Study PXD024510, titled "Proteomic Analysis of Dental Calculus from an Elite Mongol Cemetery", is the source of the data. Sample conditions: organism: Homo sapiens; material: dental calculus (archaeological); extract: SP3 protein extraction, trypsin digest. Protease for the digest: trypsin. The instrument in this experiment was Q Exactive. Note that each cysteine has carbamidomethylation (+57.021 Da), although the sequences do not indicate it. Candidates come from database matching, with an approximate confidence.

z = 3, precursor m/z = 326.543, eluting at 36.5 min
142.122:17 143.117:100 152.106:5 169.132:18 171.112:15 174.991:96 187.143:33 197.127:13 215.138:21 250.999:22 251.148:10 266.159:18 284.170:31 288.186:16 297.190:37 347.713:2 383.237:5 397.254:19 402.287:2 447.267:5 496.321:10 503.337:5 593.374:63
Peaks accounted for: 284.17 is y2 +HK, 397.25 is y3 +I, 496.32 is y4 +V, 593.37 is y5 +P, 297.19 is y5++, 347.71 is y6++ +T, 171.11 is b2 +GL, 266.16 is y2-H2O, 143.12 is a2, 169.13 is int(PV-CO), 187.14 is int(LT-CO), 197.13 is int(PV), 215.14 is int(LT), 251.15 is int(IH), 447.27 is int(PVIH)
Candidate sequences:
1. GLLTPVIHK (99%)
Modified residues: none | Formula: C46H80N12O11 | Monoisotopic mass: 976.6070 Da | Bond coverage: 6 of 8 | Residues whose order the peaks leave open: G1-L2, H8-K9